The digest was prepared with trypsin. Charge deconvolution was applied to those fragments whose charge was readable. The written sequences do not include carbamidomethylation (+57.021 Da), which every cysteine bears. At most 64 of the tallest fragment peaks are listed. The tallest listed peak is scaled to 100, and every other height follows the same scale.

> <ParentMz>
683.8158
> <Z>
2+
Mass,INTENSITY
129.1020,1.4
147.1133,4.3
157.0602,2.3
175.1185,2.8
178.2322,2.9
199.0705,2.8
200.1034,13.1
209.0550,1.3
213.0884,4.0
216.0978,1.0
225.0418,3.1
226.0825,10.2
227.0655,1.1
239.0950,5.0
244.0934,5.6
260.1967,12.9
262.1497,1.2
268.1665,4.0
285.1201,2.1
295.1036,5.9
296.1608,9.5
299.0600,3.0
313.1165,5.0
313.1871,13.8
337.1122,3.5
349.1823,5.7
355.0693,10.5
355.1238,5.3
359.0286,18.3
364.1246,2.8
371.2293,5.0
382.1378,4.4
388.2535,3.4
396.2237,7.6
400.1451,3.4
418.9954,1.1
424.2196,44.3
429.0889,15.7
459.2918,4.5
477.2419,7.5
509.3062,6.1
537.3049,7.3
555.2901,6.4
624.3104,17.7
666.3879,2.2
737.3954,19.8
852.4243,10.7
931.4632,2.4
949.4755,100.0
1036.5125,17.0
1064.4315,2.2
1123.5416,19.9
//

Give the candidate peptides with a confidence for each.
ENSSPDLFQSSR (prob. 0.99)

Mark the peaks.
  175.1185 y1
  262.1497 y2
  349.1823 y3
  477.2419 y4
  624.3104 y5
  737.3954 y6
  852.4243 y7
  949.4755 y8
  1036.5125 y9
  1123.5416 y10
  244.0934 b2
  931.4632 y8-H2O
  226.0825 b2-H2O
  227.0655 b2-NH3
  313.1165 b3-H2O
  400.1451 b4-H2O
  216.0978 a2
  213.0884 PD internal

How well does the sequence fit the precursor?
The expected m/z is 683.8153, making the error +0.7 ppm.

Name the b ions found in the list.
b2.

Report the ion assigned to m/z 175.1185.
That peak, m/z 175.1185, is y1: the last residue (R), charge 1+.

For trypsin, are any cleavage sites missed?
None present.